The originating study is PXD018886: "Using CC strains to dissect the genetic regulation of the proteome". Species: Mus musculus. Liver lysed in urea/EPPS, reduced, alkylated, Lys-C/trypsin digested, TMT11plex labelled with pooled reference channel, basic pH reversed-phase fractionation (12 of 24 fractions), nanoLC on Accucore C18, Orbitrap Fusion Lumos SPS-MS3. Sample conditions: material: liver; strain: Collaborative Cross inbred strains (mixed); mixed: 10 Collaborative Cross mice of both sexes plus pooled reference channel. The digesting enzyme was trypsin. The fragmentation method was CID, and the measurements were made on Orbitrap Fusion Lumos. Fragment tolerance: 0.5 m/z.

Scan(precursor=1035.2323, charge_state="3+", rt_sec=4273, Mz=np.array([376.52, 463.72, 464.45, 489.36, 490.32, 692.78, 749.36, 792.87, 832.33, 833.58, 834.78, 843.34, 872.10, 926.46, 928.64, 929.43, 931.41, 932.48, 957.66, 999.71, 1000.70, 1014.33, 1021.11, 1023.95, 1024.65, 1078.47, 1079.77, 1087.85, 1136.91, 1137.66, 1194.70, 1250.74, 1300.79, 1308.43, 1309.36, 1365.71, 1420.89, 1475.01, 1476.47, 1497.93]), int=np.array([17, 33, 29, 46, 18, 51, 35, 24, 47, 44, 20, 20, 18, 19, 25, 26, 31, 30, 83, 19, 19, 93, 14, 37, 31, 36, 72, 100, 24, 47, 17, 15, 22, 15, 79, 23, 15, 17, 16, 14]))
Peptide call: [TMT6plex]-TLNRPDSELQLSTGNGLFVNNDLK[TMT6plex]
Match confidence: firm, 99%
Precursor mass error: +1.1 ppm | Intensity explained: 34% | Bonds covered: 10 of 23 | Order not shown by the fragments: T1-D6, S7-Q10, T13-N15, G16-L17, L23-K24
Peak identities:
b10^2+ 692.78
y5 832.33
y2 489.36
y7 1078.47
b11^2+ 749.36
b6^2+ 463.72
y6 931.41
b15^2+ 928.64
b19^2+ 1136.91
b12^2+ 792.87
b10-H2O 1365.71
b13^2+ or y21-H2O^3+ 843.34
b6 926.46
y2 13C 490.32
b22^2+ 1308.43
b21^2+ 1250.74